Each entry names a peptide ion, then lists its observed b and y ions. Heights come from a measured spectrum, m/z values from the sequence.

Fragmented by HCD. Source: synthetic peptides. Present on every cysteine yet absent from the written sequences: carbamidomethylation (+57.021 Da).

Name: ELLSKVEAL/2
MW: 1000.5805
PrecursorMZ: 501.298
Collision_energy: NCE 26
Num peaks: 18
132.10 879 y1
203.14 609 y2
243.13 619 b2
332.18 50 y3
356.22 50 b3
380.23 310 y7++
431.25 50 y4
435.75 10 b8++
436.78 30 y8++
443.25 20 b4
559.34 240 y5
571.34 10 b5
646.38 999 y6
670.41 30 b6
759.46 769 y7
799.46 70 b7
870.49 90 b8
872.55 20 y8

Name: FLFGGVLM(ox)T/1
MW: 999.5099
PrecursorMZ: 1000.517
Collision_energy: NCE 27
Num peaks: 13
261.16 190 b2
267.10 450 y2
380.18 659 y3
408.23 40 b3
465.25 50 b4
479.25 80 y4
522.27 290 b5
536.27 110 y5
621.34 999 b6
734.42 579 b7
740.36 450 y7
853.45 140 y8
881.46 290 b8

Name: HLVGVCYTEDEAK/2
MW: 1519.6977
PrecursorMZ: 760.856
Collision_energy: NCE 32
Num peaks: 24
147.11 100 y1
218.15 150 y2
251.15 999 b2
347.19 60 y3
350.22 180 b3
407.24 70 b4
462.22 100 y4
465.73 20 b8++
506.31 100 b5
591.26 70 y5
666.34 60 b6
692.31 120 y6
829.40 50 b7
855.37 80 y7
930.45 30 b8
1015.40 170 y8
1059.49 20 b9
1114.47 50 y9
1171.49 340 y10
1174.52 60 b10
1270.56 559 y11
1303.56 60 b11
1374.60 30 b12
1383.65 110 y12

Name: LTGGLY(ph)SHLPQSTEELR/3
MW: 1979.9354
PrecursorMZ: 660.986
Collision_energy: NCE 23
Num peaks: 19
215.14 190 b2
288.20 20 y2
329.18 20 b4
442.27 10 b5
455.20 20 b8++
480.24 110 y8++
511.74 20 b9++
536.79 10 y9++
648.83 20 y11++
734.37 20 y6
770.35 140 y12++
826.89 60 y13++
855.40 100 y14++
883.91 999 y15++
909.39 20 b8
934.43 230 y16++
959.48 120 y8
1022.47 30 b9
1072.56 10 y9

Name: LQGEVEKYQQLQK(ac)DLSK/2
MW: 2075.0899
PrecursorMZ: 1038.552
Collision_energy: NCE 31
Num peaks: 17
234.14 939 y2
242.15 999 b2
299.17 390 b3
347.23 769 y3
428.21 380 b4
462.26 779 y4
632.36 819 y5
760.42 420 y6
824.95 230 y13++
917.98 280 y15++
1001.56 420 y8
1075.54 360 b9
1129.62 310 y9
1203.60 400 b10
1292.68 839 y10
1420.78 919 y11
1549.82 310 y12

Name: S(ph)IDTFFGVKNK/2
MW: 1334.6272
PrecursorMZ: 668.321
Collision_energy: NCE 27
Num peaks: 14
147.11 210 y1
261.16 400 y2
281.09 120 b2
389.25 549 y3
470.77 649 y8++
488.32 130 y4
497.16 120 b4
528.28 929 y9++
545.34 729 y5
584.82 400 y10++
692.41 999 y6
839.48 729 y7
940.53 879 y8
1055.55 979 y9

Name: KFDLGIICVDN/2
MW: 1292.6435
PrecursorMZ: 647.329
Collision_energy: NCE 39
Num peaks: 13
133.06 999 y1
248.09 529 y2
276.17 50 b2
347.16 40 y3
391.20 200 b3
504.28 140 b4
507.19 80 y4
561.30 270 b5
674.39 819 b6
787.47 360 b7
947.50 110 b8
1046.57 40 b9
1161.60 40 b10

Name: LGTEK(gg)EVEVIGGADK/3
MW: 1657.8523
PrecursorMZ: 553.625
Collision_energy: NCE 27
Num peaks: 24
147.11 150 y1
171.11 120 b2
262.14 40 y2
280.66 110 y6++
390.20 140 y4
436.23 60 b7++
447.22 999 y5
500.75 130 b8++
550.29 60 b9++
560.30 709 y6
629.84 60 y11++
635.34 70 b11++
643.34 60 b5
659.37 500 y7
699.37 60 b13++
744.88 80 y13++
772.38 290 b6
773.39 220 y14++
788.41 450 y8
871.45 170 b7
887.48 80 y9
1000.49 320 b8
1016.53 40 y10
1099.56 220 b9

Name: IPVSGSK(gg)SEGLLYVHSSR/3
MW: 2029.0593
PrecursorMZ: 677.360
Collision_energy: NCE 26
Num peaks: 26
175.12 77 y1
211.14 256 b2
243.62 103 y4++
293.16 77 y5++
310.21 154 b3
349.18 179 y3
374.69 205 y6++
431.23 179 y7++
486.24 461 y4
516.29 77 y9++
528.77 77 b10++
585.31 564 y5
624.32 77 y11++
641.85 103 b12++
723.39 77 b13++
748.37 692 y6
788.91 103 y13++
817.42 307 y14++
841.45 51 b15++
860.93 999 y15++
910.47 718 y16++
958.99 512 y17++
1031.56 128 y9
1056.53 103 b10
1169.62 128 b11
1247.64 77 y11

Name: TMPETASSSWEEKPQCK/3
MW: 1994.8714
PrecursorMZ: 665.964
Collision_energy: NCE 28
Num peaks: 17
147.11 41 y1
233.10 151 b2
307.14 55 y2
532.25 246 y4
552.76 14 y8++
639.79 27 y10++
660.35 68 y5
683.31 110 y11++
718.83 82 y12++
769.35 438 y13++
789.39 55 y6
833.87 151 y14++
882.40 999 y15++
918.43 68 y7
1104.51 96 y8
1191.55 27 y9
1365.61 27 y11

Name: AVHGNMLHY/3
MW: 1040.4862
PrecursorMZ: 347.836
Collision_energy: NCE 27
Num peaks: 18
154.59 30 b3++
171.11 40 b2
182.08 190 y1
240.12 10 b5++
282.14 50 y4++
308.17 180 b3
319.14 999 y2
365.19 160 b4
432.22 589 y3
436.20 609 y7++
479.24 300 b5
485.73 240 y8++
563.26 150 y4
610.28 90 b6
677.31 20 y5
723.36 50 b7
734.33 310 y6
871.39 30 y7